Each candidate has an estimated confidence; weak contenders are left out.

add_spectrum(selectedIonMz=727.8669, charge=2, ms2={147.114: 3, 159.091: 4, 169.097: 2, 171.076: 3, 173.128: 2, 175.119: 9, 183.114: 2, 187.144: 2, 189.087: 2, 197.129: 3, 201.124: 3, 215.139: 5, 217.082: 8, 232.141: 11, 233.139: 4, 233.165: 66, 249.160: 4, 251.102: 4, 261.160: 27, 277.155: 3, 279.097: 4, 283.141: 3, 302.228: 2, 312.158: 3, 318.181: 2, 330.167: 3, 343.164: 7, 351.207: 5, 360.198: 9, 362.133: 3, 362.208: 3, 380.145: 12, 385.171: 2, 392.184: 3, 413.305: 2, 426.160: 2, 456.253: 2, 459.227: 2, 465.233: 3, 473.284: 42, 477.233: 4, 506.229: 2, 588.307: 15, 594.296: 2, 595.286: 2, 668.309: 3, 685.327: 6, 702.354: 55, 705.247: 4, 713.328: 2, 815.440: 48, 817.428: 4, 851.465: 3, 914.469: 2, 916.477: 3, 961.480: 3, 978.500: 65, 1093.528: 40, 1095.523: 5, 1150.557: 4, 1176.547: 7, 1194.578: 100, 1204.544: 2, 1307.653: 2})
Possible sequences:
  FLTDYLNDLQGR: 99%
PTMs: none | Chemical formula: C65H99N17O21 | Theoretical neutral mass: 1453.7201 Da | Explained intensity: 87% | Bonds covered: 11 of 11 | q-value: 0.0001 | Protein match: BCL-6 corepressor (BCOR, Q6W2J9) | Species: Homo sapiens | Observed mass: 1453.719 Da | Order not shown by the fragments: none
What each peak is:
y(1)	175.119
int(LT-28)	187.144
int(TD-28)	189.087
int(LT-18)	197.129
int(LT)	215.139
int(TD)	217.082
y(2)	232.141
a(2)	233.165
int(YL-28)	249.160
int(DY-28)	251.102
b(2)	261.160
int(YL)	277.155
int(DY)	279.097
int(LTD-18)	312.158
int(LTD)	330.167
y(6)-17^2+	343.164
y(3)	360.198
int(TDY-18)	362.133
b(3)	362.208
int(TDY)	380.145
int(DYL)	392.184
y(4)-17	456.253
b(4)-18	459.227
y(4)	473.284
b(4)	477.233
y(5)	588.307
y(6)-17	685.327
y(6)	702.354
y(7)	815.440
y(8)-17	961.480
y(8)	978.500
y(9)	1093.528
b(9)	1095.523
y(10)	1194.578
y(11)	1307.653

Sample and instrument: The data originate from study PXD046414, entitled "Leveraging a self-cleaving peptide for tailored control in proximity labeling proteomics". Sample origin: Homo sapiens. Sample details: material: cells; extract: streptavidin pull-down of biotinylated proteins. Peptides were generated by digestion with trypsin. Measured on Q Exactive HF. Where isotope peaks gave a fragment's charge, it was converted to its singly charged m/z.